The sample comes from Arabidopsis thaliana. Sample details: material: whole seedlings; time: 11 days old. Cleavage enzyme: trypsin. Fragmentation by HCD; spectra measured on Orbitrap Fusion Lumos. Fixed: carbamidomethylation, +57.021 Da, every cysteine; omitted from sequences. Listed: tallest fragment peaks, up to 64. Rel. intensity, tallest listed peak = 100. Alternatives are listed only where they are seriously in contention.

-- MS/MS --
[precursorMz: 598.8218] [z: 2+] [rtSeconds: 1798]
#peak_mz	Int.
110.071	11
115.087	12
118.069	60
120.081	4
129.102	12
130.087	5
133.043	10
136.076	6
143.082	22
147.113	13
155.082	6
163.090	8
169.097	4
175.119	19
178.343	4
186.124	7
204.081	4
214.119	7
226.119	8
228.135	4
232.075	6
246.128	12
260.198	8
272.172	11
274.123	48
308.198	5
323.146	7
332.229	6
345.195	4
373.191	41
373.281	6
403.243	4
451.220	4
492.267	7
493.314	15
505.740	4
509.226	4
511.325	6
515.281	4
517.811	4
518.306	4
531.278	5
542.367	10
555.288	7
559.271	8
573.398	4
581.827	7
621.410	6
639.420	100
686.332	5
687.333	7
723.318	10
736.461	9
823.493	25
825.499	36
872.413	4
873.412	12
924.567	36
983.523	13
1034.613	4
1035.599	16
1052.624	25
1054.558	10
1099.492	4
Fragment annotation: 147.113 = y1 +K, 260.198 = y2 +I, 373.281 = y3 +I, 573.398 = y5 +TV, 736.461 = y6 +Y, 823.493 = y7 +S, 983.523 = y8 +C, 492.267 = y8^2, 1054.558 = y9 +A, 143.082 = b2 +AA, 214.119 = b3 +A, 129.102 = y1-H2O, 130.087 = y1-NH3, 403.243 = y7-H2O^2, 115.087 = a2, 186.124 = a3, 133.043 = Imm-C(cam), 136.076 = Imm-Y
Sequences that fit:
#1 AAACSYTVIIK - very strong
Mods: only the fixed ones
Molecular formula: C53H89N13O16S
Precursor error: +1.6 ppm
Explained intensity: 22%
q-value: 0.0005
Protein match: Embryo-specific protein ATS3A (ATS3A, Q681K2)
Protein positions: 45-55